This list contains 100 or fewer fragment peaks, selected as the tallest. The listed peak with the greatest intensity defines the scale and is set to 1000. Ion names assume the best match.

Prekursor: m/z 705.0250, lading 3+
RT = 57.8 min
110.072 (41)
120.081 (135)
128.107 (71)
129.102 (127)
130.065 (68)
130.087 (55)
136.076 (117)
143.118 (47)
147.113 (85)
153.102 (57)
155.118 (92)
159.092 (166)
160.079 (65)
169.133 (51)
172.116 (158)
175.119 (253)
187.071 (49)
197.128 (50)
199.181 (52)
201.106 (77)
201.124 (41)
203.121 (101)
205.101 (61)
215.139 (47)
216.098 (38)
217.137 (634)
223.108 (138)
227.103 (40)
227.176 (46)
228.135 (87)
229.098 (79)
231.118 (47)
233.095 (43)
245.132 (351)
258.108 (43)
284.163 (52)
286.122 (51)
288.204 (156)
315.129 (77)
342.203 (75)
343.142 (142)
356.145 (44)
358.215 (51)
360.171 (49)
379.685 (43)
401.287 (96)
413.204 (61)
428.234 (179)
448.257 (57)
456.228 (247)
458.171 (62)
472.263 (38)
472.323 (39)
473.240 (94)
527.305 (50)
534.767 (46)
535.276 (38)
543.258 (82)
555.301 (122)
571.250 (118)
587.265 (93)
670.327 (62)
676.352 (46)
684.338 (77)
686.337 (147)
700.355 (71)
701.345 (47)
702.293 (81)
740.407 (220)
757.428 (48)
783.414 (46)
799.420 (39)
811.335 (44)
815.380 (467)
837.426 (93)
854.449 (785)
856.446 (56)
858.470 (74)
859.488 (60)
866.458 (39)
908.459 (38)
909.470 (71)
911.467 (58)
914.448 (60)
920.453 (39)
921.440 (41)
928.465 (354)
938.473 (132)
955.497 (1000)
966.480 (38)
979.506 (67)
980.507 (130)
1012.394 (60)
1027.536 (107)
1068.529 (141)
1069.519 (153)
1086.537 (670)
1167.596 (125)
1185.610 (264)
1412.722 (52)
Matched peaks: [(175.119, "y1+ +R"), (288.204, "y2+ +L"), (401.287, "y3+ +I"), (472.323, "y4+ +A"), (740.407, "y7+ +D(-18.01)GN"), (854.449, "y8+ +N"), (955.497, "y9+ +T"), (1086.537, "y10+ +M"), (1185.610, "y11+ +V"), (1412.722, "y14+ +GGI"), (245.132, "b2+ +ML"), (358.215, "b3+ +L"), (473.240, "b4+ +D"), (701.345, "b6+ +PM"), (815.380, "b8+ +GG"), (928.465, "b9+ +I"), (1027.536, "b10+ +V"), (837.426, "y8-NH3+"), (938.473, "y9-NH3+"), (1068.529, "y10-H2O+"), (1069.519, "y10-NH3+"), (534.767, "y10-H2O++"), (1167.596, "y11-H2O+"), (217.137, "a2+"), (199.181, "LL-CO internal"), (203.121, "VM-CO internal"), (205.101, "MT-CO internal"), (216.098, "TN internal"), (227.176, "LL internal"), (228.135, "GGI internal"), (231.118, "VM internal"), (233.095, "MT internal"), (286.122, "PMG internal"), (342.203, "LLD internal"), (343.142, "PMGG internal"), (456.228, "PMGGI internal"), (555.301, "PMGGIV internal")]
Interpretation: MLLDPMGGIVMTND(-18.01)GNAILR
Posterior probability: 0.85
Elemental formula: C90H153N25O27S3
Calculated monoisotopic mass: 2112.0530 Da
Precursor mass error: +0.1 ppm
Matched intensity: 63%
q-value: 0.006
Source protein: T-complex protein 1 subunit gamma (CCT3, P49368)
Location: 49-68
Organism: Homo sapiens

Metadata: Sampled organism(s): Homo sapiens. Sample conditions: strain: HEK293T; material: cells; treatment: bait: NME4. The digesting enzyme was trypsin. Instrument: Q Exactive HF; fragmentation: HCD.